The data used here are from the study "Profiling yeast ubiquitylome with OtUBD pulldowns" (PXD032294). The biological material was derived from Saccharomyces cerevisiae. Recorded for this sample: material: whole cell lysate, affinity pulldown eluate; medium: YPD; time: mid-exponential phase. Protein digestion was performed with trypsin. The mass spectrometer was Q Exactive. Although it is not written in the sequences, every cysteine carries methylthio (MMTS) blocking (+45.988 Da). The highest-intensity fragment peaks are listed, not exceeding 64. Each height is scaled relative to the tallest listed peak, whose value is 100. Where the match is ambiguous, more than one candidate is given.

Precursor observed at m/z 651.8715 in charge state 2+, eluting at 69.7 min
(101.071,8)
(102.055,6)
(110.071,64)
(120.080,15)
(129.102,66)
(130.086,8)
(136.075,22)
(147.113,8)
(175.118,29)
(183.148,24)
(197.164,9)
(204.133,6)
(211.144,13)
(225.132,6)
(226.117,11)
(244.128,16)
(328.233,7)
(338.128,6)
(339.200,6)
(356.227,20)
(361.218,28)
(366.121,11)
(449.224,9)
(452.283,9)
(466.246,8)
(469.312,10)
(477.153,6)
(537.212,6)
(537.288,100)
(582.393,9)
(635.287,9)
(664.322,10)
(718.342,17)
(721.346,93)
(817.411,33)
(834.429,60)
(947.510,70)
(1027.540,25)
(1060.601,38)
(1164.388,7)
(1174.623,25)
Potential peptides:
1. KNILLGSTDSVR [99%]
Formula: C55H99N17O19; Calculated mass: 1301.7303 Da; Precursor mass error: -1.4 ppm; Backbone bonds with an ion: 8 of 11; Neutral mass: 1301.728 Da; Residues whose order the peaks leave open: S7-D9, S10-V11
Peak assignments:
721.346  y7
947.510  y9
834.429  y8
1060.601  y10
817.411  y8-NH3
175.118  y1
361.218  y3
1174.623  y11
356.227  b3
226.117  b2-NH3
469.312  b4
664.322  y6
452.283  b4-NH3
582.393  b5
328.233  a3
339.200  b3-NH3
225.132  b2-H2O